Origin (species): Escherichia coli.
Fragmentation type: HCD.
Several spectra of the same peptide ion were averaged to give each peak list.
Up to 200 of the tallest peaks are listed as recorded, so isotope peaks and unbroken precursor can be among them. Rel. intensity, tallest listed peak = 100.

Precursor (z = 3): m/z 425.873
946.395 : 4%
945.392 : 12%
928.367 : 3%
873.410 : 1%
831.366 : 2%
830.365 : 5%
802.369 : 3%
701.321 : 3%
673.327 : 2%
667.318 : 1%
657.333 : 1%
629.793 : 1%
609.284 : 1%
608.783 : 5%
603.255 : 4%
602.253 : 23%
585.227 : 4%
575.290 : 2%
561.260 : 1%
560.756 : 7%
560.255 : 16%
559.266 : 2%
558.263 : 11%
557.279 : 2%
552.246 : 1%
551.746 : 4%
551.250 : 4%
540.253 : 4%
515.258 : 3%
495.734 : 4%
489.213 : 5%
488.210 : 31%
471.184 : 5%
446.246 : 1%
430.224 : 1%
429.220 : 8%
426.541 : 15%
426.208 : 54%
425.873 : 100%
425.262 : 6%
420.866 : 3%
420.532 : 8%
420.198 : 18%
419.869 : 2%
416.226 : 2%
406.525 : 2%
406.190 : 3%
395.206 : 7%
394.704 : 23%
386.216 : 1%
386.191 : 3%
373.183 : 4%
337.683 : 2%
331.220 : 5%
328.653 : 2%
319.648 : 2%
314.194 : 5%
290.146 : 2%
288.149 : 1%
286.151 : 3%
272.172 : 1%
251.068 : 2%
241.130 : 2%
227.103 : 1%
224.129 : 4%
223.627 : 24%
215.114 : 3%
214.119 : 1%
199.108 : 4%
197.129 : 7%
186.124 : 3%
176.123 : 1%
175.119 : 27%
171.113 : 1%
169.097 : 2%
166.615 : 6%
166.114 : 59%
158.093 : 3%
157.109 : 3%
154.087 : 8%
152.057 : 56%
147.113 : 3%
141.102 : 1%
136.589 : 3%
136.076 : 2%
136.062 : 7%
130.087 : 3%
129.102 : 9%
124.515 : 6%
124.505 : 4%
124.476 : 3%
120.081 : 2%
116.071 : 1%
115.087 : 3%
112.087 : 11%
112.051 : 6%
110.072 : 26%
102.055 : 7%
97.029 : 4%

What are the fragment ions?
175.119 is y1 +R; 331.220 is y2 +R; 166.114 is y2^2+; 446.246 is y3 +D; 223.627 is y3^2+; 575.290 is y4 +E; 288.149 is y4^2+; 337.683 is y5^2+ +V; 394.704 is y6^2+ +N; 495.734 is y8^2+ +SD; 560.255 is y9^2+ +E; 286.151 is b2 +RE; 373.183 is b3 +S; 488.210 is b4 +D; 602.253 is b5 +N; 701.321 is b6 +V; 830.365 is b7 +E; 945.392 is b8 +D; 551.250 is b9^2+ +R; 157.109 is y1-18; 158.093 is y1-17; 314.194 is y2-17; 429.220 is y3-17; 215.114 is y3-17^2+; 557.279 is y4-18; 558.263 is y4-17; 657.333 is y5-17; 386.191 is y6-17^2+; 471.184 is b4-17; 585.227 is b5-17; 928.367 is b8-17; 673.327 is a6; 802.369 is a7; 419.869 is precursor-18^3+; 420.198 is precursor-17^3+; 425.873 is precursor^3+; 186.124 is int(NV-28); 214.119 is int(NV); 102.055 is E immonium; 112.087 is R-17 immonium; 166.615 is y2^2+ M+1; 176.123 is y1 M+1; 224.129 is y3^2+ M+1; 395.206 is y6^2+ M+1; 420.532 is precursor-17^3+ M+1; 420.866 is precursor-17^3+ M+2; 426.208 is precursor^3+ M+1; 426.541 is precursor^3+ M+2; 430.224 is y3-17 M+1; 489.213 is b4 M+1; 551.746 is b9^2+ M+1; 552.246 is b9^2+ M+2; 559.266 is y4-17 M+1; 560.756 is y9^2+ M+1; 561.260 is y9^2+ M+2; 603.255 is b5 M+1; 831.366 is b7 M+1; 946.395 is b8 M+1

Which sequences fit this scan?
{"RESDNVEDRR": "99%"}

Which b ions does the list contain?
b2, b3, b4, b5, b6, b7, b8 and b9.

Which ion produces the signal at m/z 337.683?
What appears at m/z 337.683 is y5^2+, namely the last 5 residues (VEDRR), charge 2+.